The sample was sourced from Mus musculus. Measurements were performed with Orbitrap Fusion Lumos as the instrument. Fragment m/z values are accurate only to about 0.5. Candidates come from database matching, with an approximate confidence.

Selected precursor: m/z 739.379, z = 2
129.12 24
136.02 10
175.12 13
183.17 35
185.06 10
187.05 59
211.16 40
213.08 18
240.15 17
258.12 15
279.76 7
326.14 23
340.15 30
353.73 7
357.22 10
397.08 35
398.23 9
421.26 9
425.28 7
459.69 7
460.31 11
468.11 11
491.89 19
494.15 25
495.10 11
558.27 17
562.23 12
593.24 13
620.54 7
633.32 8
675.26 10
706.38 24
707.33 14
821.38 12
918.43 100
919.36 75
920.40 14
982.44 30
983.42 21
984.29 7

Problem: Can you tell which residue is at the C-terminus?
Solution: That is arginine (R).

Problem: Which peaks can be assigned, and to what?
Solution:
m/z 175.12: y1
m/z 421.26: y3
m/z 558.27: y4
m/z 982.44: y8
m/z 491.89: y8++
m/z 211.16: b2
m/z 340.15: b3
m/z 397.08: b4
m/z 593.24: b6
m/z 821.38: b8
m/z 183.17: a2
m/z 398.23: b4 isotope
m/z 983.42: y8 isotope

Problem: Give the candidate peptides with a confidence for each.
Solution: [Ammonia-loss]-QVEGVPDLVHVM[Oxidation]R, very strong, 99%

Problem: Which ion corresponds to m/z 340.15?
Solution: m/z 340.15 is due to b3, that is, the first 3 residues (QVE), charge 1+.

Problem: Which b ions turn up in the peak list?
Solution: b2, b3, b4, b6 and b8.

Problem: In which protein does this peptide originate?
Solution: Protein phosphatase 1A (Ppm1a, P49443), residues 323 to 335.

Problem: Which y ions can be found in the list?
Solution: y1, y3, y4 and y8.